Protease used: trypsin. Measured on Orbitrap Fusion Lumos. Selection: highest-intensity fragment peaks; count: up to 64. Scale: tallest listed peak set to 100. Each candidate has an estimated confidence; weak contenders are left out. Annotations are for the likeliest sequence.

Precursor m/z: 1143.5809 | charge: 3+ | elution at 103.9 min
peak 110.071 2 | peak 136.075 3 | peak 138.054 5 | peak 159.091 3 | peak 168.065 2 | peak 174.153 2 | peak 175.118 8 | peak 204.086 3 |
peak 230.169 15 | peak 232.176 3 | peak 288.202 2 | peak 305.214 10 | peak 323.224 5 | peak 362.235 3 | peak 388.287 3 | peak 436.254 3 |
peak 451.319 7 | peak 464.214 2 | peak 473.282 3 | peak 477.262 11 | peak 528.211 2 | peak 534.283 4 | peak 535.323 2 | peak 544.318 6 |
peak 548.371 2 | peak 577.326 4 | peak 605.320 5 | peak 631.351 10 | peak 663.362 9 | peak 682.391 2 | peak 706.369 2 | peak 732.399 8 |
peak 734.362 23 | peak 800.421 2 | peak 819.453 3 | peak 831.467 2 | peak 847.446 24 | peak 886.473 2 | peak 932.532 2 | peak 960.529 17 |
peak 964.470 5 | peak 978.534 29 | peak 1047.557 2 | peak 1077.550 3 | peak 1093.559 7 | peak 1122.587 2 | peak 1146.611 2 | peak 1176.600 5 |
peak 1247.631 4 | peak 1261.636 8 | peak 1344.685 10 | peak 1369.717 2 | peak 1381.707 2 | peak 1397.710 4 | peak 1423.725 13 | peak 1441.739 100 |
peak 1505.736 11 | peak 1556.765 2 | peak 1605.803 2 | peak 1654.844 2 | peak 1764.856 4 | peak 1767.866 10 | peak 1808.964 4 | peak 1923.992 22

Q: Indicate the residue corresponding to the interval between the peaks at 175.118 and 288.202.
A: gap=113.084; residue=leucine or isoleucine (L/I); residue mass=113.084

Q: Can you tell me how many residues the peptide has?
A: Residues: 26.

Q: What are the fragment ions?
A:
mz,ion
175.118,y1 +R
288.202,y2 +L
473.282,y4 +AN
544.318,y5 +A
631.351,y6 +S
732.399,y7 +T
831.467,y8 +V
978.534,y9 +F
1093.559,y10 +D
1505.736,y14
362.235,b1 +(+304.21)-G
477.262,b2 +D
534.283,b3 +G
605.320,b4 +A
734.362,b5 +E
847.446,b6 +L
960.529,b7 +I
1146.611,b8 +W
1261.636,b9 +D
1808.964,b11 +K(+304.21)D
1923.992,b12 +D
1176.600,y11-CH4SO
1247.631,y12-CH4SO
1344.685,y13-CH4SO
1441.739,y14-CH4SO
1556.765,y15-CH4SO
577.326,a4
706.369,a5
819.453,a6
932.532,a7
528.211,int(PPAM(+15.99)D)
663.362,int(DK(+304.21)D)
159.091,W immonium
305.214,whole tag

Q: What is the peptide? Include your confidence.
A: {"(+304.21)-GDGAELIWDK(+304.21)DDPPAM(+15.99)DFVTSAANLR": 0.99}

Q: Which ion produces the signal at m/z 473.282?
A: Assignment for m/z 473.282: y4, i.e. the last 4 residues (ANLR), charge 1+.

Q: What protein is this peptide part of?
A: SUMO-activating enzyme subunit 2 (Uba2, Q9Z1F9), residues 335 to 360.

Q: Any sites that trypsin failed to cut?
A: The number of missed sites is 1: after K10.